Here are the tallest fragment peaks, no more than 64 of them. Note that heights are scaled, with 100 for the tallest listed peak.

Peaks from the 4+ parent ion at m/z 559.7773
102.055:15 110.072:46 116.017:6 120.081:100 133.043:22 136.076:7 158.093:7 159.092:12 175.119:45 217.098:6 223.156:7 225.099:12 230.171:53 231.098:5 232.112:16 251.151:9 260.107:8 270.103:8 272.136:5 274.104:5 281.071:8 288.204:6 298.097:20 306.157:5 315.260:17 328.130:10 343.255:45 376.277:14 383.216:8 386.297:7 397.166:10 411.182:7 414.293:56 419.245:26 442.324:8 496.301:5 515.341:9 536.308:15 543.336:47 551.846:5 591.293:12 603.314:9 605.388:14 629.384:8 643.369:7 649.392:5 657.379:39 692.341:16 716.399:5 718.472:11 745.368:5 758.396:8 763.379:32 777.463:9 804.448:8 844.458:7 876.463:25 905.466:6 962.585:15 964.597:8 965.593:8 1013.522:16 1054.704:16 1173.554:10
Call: [+229.1629]-LAENFC[+57.0215]VC[+57.0215]HLATGDMLR - confident
Formula: C92[13C]4H155N26[15N]O28S3; Backbone bonds with an ion: 14 of 16; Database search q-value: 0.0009; From protein: Adenylate kinase 2, mitochondrial (AK2, P54819); Position in protein: 35-51; Taxon: Homo sapiens; Order taken from the database: C6-V7, G13-D14
Fragment assignments:
- 102.055: immonium E
- 110.072: immonium H
- 120.081: immonium F
- 133.043: immonium C(cam)
- 158.093: y1-17
- 175.119: y1
- 223.156: internal HL-28
- 230.171: whole tag
- 232.112: internal C[+57.0215]V-28
- 251.151: internal HL
- 260.107: internal C[+57.0215]V
- 270.103: internal C[+57.0215]H-28
- 274.104: internal TGD
- 288.204: y2
- 298.097: internal C[+57.0215]H
- 315.260: a1
- 343.255: b1
- 386.297: a2
- 397.166: internal VC[+57.0215]H
- 411.182: internal C[+57.0215]HL
- 414.293: b2
- 419.245: y3
- 515.341: a3
- 543.336: b3
- 591.293: y5
- 629.384: a4
- 657.379: b4
- 692.341: y6
- 745.368: y7-18
- 763.379: y7
- 804.448: b5
- 876.463: y8
- 1013.522: y9
- 1173.554: y10

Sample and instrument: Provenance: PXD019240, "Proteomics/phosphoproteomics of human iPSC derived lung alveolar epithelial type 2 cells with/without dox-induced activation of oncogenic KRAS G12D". Species of origin: Homo sapiens. Digestion was done with trypsin. What were the spectra measured on? Q Exactive HF-X. Multiply charged fragments may be listed at their singly charged m/z, since the data were charge-deconvoluted.